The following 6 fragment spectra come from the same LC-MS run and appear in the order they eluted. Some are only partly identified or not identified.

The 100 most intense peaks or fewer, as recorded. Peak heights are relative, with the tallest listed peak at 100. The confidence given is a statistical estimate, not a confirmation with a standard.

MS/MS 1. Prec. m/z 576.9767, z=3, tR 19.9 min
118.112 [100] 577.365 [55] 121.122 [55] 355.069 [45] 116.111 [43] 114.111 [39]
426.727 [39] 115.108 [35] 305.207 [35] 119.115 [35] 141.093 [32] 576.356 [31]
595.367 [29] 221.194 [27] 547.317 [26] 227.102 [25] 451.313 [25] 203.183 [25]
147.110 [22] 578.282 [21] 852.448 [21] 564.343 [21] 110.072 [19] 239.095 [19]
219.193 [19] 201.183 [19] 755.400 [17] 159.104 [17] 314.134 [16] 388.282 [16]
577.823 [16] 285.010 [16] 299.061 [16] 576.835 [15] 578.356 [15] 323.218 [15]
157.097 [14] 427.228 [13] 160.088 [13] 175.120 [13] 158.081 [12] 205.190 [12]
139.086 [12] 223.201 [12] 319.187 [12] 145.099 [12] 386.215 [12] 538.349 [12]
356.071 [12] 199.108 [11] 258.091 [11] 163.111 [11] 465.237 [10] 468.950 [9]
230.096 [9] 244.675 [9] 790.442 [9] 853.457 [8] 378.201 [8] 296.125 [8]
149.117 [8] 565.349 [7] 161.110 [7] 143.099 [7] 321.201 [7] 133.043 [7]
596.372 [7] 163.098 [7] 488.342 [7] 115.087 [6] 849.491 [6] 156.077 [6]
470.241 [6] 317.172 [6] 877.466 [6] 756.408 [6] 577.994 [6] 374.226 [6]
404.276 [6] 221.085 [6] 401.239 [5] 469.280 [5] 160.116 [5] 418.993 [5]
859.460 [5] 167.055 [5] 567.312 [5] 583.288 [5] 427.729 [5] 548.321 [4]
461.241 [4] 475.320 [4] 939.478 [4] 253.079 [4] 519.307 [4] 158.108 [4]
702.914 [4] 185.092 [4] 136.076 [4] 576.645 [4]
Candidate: K(itraq8)MPESPC(cam)GSK(itraq8) [probable]
Calculated monoisotopic mass: 1727.9160 Da; Error: -4.5 ppm; Matched intensity: 41%; Measured neutral mass: 1727.908 Da
Fragment assignments: [(118.112, "reporter"), (121.122, "reporter"), (116.111, "reporter"), (114.111, "reporter"), (426.727, "y5 2+"), (115.108, "reporter"), (119.115, "reporter"), (595.367, "y3"), (547.317, "b2-NH3"), (451.313, "y1"), (852.448, "y5"), (564.343, "b2"), (755.400, "y4"), (314.134, "internal PES"), (427.228, "y5 2+ 13C"), (538.349, "y2"), (790.442, "b4"), (853.457, "y5 13C"), (378.201, "y4 2+"), (565.349, "b2 13C"), (133.043, "C(cam) immonium"), (596.372, "y3 13C"), (470.241, "y6 2+"), (877.466, "b5"), (756.408, "y4 13C"), (859.460, "b5-H2O"), (583.288, "y8 2+"), (427.729, "y5 2+ 13C2"), (548.321, "b2-NH3 13C"), (461.241, "y6-H2O 2+"), (939.478, "y6")]

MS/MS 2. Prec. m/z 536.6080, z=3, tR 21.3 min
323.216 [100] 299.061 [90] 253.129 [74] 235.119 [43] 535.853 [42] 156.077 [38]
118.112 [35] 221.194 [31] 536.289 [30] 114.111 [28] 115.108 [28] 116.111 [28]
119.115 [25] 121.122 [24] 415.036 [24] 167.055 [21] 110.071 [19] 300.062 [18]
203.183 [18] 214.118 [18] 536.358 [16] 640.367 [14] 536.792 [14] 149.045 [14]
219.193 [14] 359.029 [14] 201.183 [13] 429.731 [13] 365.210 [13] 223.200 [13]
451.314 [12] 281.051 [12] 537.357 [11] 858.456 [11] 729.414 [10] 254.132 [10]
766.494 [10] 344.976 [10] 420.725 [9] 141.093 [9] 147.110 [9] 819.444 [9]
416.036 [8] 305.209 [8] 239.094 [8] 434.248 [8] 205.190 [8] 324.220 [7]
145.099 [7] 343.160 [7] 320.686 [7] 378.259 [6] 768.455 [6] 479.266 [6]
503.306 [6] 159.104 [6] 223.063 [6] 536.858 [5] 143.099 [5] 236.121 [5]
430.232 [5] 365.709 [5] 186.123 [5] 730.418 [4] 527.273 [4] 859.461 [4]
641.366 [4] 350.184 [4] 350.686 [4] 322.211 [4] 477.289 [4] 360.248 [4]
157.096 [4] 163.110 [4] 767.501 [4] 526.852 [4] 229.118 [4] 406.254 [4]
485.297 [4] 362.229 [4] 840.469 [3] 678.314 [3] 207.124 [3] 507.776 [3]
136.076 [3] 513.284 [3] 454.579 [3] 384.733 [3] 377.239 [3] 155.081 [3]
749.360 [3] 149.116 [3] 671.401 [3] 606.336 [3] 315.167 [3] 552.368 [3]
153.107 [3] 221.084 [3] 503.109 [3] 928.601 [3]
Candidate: (itraq8)-GC(cam)SC(cam)APGYK(itraq8) [outside chance]
Measured neutral mass: 1606.802 Da
Fragment assignments: [(118.112, "reporter"), (114.111, "reporter"), (115.108, "reporter"), (116.111, "reporter"), (119.115, "reporter"), (121.122, "reporter"), (451.314, "y1"), (768.455, "y4"), (362.229, "b1"), (136.076, "Y immonium"), (384.733, "y4 2+"), (671.401, "y3")]

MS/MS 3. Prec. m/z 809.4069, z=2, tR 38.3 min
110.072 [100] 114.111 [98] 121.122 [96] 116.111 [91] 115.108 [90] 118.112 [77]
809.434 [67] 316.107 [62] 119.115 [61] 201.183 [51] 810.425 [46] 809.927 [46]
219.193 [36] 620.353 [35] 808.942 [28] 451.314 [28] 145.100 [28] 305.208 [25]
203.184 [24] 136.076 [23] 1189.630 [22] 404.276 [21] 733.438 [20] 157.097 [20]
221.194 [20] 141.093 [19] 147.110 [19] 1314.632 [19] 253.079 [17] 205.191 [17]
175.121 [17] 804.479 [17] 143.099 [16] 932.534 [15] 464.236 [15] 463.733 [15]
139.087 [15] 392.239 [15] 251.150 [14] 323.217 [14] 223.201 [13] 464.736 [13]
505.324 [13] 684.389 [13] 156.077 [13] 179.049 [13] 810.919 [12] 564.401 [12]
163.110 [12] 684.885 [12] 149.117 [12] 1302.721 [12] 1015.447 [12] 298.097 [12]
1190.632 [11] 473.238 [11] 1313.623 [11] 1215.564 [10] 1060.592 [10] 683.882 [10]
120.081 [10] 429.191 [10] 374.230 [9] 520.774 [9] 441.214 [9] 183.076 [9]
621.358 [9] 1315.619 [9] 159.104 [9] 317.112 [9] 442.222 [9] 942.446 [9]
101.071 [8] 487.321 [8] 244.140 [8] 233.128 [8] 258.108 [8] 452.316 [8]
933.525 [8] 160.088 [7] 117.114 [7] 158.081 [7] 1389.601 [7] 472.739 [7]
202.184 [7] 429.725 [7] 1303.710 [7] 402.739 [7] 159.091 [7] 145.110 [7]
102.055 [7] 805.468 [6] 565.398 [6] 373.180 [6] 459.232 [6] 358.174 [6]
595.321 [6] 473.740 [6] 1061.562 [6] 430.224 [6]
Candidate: (itraq8)-SLDLAQQELHC(cam) [secure]
Calculated monoisotopic mass: 1616.8135 Da; Error: -8.8 ppm; Matched intensity: 46%; Measured neutral mass: 1616.799 Da
Fragment assignments: [(110.072, "H immonium"), (114.111, "reporter"), (121.122, "reporter"), (116.111, "reporter"), (115.108, "reporter"), (118.112, "reporter"), (316.107, "y2"), (119.115, "reporter"), (620.353, "b3"), (1189.630, "b8"), (733.438, "b4"), (804.479, "b5"), (932.534, "b6"), (392.239, "b1"), (505.324, "b2"), (179.049, "y1"), (1302.721, "b9"), (298.097, "y2-H2O"), (1190.632, "b8 13C"), (1060.592, "b7"), (429.191, "y3"), (621.358, "b3 13C"), (317.112, "y2 13C"), (101.071, "Q immonium"), (487.321, "b2-H2O"), (117.114, "reporter"), (102.055, "E immonium")]

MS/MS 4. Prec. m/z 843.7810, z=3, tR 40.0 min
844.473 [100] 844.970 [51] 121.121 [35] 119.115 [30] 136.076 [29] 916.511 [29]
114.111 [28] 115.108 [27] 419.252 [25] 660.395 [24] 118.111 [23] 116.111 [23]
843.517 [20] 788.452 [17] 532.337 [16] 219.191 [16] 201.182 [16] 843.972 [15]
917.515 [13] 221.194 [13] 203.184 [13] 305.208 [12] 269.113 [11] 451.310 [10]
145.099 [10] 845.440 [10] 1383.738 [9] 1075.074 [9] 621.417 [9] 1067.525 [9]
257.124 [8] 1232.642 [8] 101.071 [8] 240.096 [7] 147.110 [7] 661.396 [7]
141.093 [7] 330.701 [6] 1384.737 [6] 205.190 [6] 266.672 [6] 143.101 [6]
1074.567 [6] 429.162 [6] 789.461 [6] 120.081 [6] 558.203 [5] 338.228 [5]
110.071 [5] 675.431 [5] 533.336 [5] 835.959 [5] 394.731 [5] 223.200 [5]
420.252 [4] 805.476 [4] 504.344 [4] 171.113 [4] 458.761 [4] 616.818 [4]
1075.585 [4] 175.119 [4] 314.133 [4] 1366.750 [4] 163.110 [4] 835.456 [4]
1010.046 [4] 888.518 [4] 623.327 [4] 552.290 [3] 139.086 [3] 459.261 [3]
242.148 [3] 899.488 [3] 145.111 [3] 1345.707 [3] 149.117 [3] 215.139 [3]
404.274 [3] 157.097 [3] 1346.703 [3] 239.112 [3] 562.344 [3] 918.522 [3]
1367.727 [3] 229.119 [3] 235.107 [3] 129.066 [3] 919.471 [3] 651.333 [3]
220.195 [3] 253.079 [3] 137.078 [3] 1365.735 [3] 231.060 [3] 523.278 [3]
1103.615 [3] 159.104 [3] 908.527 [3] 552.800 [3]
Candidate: (itraq8)-NLQQQPTDDELK(itraq8)EIYS [secure]
Calculated monoisotopic mass: 2528.3220 Da; Error: -0.3 ppm; Matched intensity: 44%; Measured neutral mass: 2528.321 Da
Fragment assignments: [(121.121, "reporter"), (119.115, "reporter"), (136.076, "Y immonium"), (916.511, "b5"), (114.111, "reporter"), (115.108, "reporter"), (419.252, "b1"), (660.395, "b3"), (118.111, "reporter"), (116.111, "reporter"), (788.452, "b4"), (532.337, "b2"), (917.515, "b5 13C"), (269.113, "y2"), (1075.074, "b13 2+ 13C"), (101.071, "Q immonium"), (661.396, "b3 13C"), (1074.567, "b13 2+"), (429.162, "internal PTDD"), (789.461, "b4 13C"), (558.203, "internal PTDDE"), (675.431, "internal ELK(itraq8)"), (533.336, "b2 13C"), (420.252, "b1 13C"), (504.344, "a2"), (1075.585, "b13 2+ 13C2"), (314.133, "internal PTD"), (1010.046, "b12 2+"), (888.518, "a5"), (899.488, "b5-NH3"), (918.522, "b5 13C2"), (137.078, "Y immonium 13C")]

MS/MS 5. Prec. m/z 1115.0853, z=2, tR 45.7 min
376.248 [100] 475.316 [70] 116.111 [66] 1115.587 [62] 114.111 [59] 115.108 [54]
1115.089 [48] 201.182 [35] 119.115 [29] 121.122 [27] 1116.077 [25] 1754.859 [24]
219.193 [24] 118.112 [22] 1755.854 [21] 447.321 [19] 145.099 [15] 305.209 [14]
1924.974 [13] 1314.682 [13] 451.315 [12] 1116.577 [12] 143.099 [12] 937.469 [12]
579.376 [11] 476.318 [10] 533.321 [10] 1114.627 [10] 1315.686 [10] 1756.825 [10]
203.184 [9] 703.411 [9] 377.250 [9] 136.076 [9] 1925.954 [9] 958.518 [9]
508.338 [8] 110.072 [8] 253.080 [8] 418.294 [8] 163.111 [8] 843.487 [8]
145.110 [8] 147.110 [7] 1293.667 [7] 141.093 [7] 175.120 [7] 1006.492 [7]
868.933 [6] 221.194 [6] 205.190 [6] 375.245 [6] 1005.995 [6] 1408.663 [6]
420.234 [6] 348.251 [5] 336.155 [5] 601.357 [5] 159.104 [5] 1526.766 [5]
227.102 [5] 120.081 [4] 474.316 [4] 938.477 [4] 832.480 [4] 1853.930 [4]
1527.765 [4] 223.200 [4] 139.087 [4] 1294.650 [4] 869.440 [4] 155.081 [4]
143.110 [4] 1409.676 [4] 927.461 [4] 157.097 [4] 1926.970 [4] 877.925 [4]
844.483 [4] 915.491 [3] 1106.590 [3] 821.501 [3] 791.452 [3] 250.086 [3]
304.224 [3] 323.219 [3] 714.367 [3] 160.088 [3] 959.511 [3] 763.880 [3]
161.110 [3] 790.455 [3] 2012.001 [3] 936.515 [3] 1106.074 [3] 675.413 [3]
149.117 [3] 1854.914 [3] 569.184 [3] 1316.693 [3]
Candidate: (itraq8)-AVPMPDGLADDIEAGK(itraq8) + a sodium ion in place of a proton (+21.982 Da) (site open) [probable]
Measured neutral mass: 2228.156 Da
Fragment assignments: [(376.248, "b1"), (475.316, "b2"), (116.111, "reporter"), (1115.587, "precursor 2+ 13C"), (114.111, "reporter"), (115.108, "reporter"), (1115.089, "precursor 2+"), (119.115, "reporter"), (121.122, "reporter"), (1754.859, "y14"), (118.112, "reporter"), (1755.854, "y14 13C"), (447.321, "a2"), (305.209, "tag ion"), (1314.682, "y10"), (451.315, "y1"), (579.376, "y3"), (476.318, "b2 13C"), (1315.686, "y10 13C"), (703.411, "b4"), (377.250, "b1 13C"), (508.338, "y2"), (868.933, "y14-H2O 2+"), (1408.663, "b11"), (348.251, "a1"), (1526.766, "y12"), (1853.930, "y15"), (1527.765, "y12 13C"), (869.440, "y14-H2O 2+ 13C"), (1409.676, "b11 13C"), (927.461, "y15 2+"), (877.925, "y14 2+"), (915.491, "b6"), (821.501, "y5"), (763.880, "y12 2+"), (936.515, "y6"), (1106.074, "precursor-H2O 2+"), (675.413, "a4"), (1316.693, "y10 13C2")]

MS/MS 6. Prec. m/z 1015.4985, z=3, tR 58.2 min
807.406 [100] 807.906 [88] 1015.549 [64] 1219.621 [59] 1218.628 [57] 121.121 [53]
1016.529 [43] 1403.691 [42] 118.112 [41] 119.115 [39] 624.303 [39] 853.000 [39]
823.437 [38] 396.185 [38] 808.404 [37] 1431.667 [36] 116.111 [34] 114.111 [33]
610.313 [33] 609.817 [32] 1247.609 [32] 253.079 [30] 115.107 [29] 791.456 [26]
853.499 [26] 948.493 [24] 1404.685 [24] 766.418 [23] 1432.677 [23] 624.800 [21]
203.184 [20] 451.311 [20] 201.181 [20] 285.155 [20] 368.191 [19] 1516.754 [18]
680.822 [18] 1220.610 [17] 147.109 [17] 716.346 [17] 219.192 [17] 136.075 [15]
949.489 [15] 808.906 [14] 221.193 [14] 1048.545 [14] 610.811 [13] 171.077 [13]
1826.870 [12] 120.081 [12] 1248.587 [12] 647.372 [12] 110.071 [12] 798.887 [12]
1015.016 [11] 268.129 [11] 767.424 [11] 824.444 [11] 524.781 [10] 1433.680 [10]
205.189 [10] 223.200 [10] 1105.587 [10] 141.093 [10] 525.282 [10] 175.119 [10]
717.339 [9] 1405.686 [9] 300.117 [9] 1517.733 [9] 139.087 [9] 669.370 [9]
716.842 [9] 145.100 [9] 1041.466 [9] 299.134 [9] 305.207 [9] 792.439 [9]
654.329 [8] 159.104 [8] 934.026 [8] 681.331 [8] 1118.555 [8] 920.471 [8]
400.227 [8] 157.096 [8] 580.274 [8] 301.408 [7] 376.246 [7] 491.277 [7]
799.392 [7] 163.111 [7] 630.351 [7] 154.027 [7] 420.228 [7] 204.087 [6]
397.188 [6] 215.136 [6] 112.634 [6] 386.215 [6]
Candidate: (itraq8)-RGEP(ox)GMP(ox)GEP(ox)APP(ox)GQP(ox)GPQGPP(ox)GVAGPR [uncertain] / (itraq8)-RGEPGM(ox)P(ox)GEP(ox)APP(ox)GQP(ox)GPQGPP(ox)GVAGPR [outside chance]
The doubt is over which residue is modified.
Measured neutral mass: 3043.474 Da
Fragment assignments (first sequence): [(807.406, "y17 2+"), (807.906, "y17 2+ 13C"), (1219.621, "y13 13C"), (1218.628, "y13"), (121.121, "reporter"), (1403.691, "y15"), (118.112, "reporter"), (119.115, "reporter"), (624.303, "b9 2+"), (823.437, "y9"), (396.185, "internal PP(ox)GQ"), (808.404, "y17 2+ 13C2"), (1431.667, "b11"), (116.111, "reporter"), (114.111, "reporter"), (609.817, "y13 2+"), (1247.609, "b9"), (115.107, "reporter"), (948.493, "b6"), (1404.685, "y15 13C"), (766.418, "y8"), (1432.677, "b11 13C"), (624.800, "b9 2+ 13C"), (285.155, "internal GVAG"), (1516.754, "y16"), (680.822, "b10 2+"), (716.346, "b11 2+"), (949.489, "b6 13C"), (808.906, "y17 2+ 13C3"), (1048.545, "y11"), (171.077, "internal P(ox)G"), (1826.870, "b15"), (647.372, "b3"), (798.887, "y17-NH3 2+"), (268.129, "internal PP(ox)G"), (767.424, "y8 13C"), (824.444, "y9 13C"), (524.781, "y11 2+"), (1433.680, "b11 13C2"), (1105.587, "y12"), (525.282, "y11 2+ 13C"), (175.119, "y1"), (717.339, "b11 2+ 13C2"), (1405.686, "y15 13C2"), (300.117, "internal GEP(ox)"), (669.370, "y7"), (716.842, "b11 2+ 13C"), (299.134, "internal P(ox)GQ"), (1118.555, "b8"), (400.227, "y4"), (157.096, "internal GV"), (580.274, "internal P(ox)APP(ox)GQ"), (799.392, "y17-NH3 2+ 13C"), (630.351, "b3-NH3"), (397.188, "internal PP(ox)GQ 13C")]

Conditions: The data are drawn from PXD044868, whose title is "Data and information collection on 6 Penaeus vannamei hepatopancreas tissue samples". This one is from Penaeus vannamei. Sample conditions: material: hepatopancreas; treatment: white spot syndrome virus infection; time: 12 h post infection. Protease used: trypsin. Run on Q Exactive HF.